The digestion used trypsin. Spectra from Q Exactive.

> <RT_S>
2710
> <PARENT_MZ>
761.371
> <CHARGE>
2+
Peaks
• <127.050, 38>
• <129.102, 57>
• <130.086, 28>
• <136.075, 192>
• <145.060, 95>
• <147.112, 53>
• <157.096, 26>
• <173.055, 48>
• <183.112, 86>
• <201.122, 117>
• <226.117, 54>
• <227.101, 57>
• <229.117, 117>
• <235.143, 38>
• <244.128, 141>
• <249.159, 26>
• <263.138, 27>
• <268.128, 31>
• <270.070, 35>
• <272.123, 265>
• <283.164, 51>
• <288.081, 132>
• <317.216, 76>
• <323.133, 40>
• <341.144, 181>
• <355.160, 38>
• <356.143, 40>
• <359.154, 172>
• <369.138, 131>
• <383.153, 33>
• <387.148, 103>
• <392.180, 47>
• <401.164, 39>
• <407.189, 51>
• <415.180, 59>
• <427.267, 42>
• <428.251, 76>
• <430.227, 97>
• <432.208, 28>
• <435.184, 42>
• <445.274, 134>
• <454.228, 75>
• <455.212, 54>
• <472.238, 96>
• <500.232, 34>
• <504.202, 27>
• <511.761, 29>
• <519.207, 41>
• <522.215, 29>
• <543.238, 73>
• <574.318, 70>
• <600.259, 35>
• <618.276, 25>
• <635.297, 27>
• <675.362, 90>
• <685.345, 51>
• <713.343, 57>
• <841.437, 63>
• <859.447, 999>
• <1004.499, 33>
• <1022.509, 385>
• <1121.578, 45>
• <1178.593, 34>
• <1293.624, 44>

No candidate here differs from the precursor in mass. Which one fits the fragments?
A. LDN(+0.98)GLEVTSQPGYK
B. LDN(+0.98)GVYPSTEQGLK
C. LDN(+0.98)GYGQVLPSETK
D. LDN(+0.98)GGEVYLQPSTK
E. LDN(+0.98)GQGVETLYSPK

B
Matched b and y ions: 6 for A, 15 for B, 6 for C, 6 for D and 6 for E.

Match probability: 99%
Matched peaks: {"147.112": "y1+", "317.216": "y3+", "445.274": "y4+", "574.318": "y5+", "675.362": "y6+", "859.447": "y8+", "430.227": "y8++", "1022.509": "y9+", "511.761": "y9++", "1121.578": "y10+", "1178.593": "y11+", "1293.624": "y12+", "229.117": "b2+", "401.164": "b4+", "500.232": "b5+", "129.102": "y1-H2O+", "130.086": "y1-NH3+", "427.267": "y4-H2O+", "428.251": "y4-NH3+", "841.437": "y8-H2O+", "1004.499": "y9-H2O+", "383.153": "b4-H2O+", "201.122": "a2+", "472.238": "a5+", "145.060": "N(+0.98)G-CO internal", "157.096": "GV internal", "173.055": "N(+0.98)G internal", "235.143": "VY-CO internal", "263.138": "VY internal", "272.123": "N(+0.98)GV internal", "288.081": "DN(+0.98)G internal", "341.144": "TEQ-H2O internal", "359.154": "TEQ internal", "387.148": "DN(+0.98)GV internal", "415.180": "PSTE internal", "435.184": "N(+0.98)GVY internal", "543.238": "PSTEQ internal", "600.259": "PSTEQG internal", "136.075": "Y immonium"}